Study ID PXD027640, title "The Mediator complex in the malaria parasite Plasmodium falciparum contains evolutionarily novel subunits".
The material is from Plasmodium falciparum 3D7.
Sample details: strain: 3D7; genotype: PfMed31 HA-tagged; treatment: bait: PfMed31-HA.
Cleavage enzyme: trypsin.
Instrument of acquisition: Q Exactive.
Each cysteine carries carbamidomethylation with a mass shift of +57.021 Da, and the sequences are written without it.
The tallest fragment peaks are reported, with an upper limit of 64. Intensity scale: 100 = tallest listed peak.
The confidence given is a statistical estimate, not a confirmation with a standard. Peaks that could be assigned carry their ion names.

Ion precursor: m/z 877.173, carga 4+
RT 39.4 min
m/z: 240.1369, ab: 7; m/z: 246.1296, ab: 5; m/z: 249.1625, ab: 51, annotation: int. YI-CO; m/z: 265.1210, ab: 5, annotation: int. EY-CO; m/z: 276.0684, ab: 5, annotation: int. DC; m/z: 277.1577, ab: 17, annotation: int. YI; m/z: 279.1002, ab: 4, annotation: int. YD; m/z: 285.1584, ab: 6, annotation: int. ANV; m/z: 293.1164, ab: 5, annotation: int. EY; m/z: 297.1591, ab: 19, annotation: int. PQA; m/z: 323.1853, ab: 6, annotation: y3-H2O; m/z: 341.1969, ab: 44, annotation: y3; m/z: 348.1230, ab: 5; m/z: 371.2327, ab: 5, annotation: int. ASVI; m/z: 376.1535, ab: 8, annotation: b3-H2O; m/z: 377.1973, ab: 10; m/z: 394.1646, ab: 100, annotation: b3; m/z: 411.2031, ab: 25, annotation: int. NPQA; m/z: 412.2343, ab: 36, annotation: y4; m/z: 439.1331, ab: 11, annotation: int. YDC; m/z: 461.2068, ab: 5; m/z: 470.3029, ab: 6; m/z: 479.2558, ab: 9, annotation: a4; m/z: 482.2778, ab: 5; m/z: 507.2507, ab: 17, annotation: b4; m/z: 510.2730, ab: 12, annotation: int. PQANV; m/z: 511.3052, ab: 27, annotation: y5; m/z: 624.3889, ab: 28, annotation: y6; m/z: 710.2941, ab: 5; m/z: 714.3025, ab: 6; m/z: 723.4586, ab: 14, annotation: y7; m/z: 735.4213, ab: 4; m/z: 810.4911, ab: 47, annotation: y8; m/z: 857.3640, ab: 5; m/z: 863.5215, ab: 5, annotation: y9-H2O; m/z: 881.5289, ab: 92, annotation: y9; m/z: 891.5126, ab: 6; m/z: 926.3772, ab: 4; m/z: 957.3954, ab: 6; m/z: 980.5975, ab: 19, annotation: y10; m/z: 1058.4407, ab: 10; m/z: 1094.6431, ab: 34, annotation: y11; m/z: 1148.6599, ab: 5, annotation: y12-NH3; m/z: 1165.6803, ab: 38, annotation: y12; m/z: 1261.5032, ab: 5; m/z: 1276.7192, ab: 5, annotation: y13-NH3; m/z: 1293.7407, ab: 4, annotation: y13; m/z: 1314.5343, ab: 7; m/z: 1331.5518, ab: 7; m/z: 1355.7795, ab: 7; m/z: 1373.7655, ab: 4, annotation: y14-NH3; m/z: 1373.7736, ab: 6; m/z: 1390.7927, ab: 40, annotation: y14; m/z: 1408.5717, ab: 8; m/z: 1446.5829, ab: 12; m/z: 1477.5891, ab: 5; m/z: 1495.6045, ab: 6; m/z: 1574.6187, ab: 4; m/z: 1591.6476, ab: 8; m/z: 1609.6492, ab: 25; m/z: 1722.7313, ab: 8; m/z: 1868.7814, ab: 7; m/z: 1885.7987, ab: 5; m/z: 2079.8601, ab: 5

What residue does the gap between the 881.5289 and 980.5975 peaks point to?
The gap amounts to 99.0686; the matching residue is valine (V) at residue mass 99.0684.

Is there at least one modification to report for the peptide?
No, none to report.

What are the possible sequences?
TEYIYDCITNEHNNFSNPQANVASVIVAHGK (90%)

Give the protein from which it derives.
Ribosome biogenesis protein TSR1, putative (PF3D7_1451900, Q8IKV7), residues 874 to 904.

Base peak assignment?
The peak at m/z 394.1646 belongs to b3, i.e. the first 3 residues (TEY), charge 1+.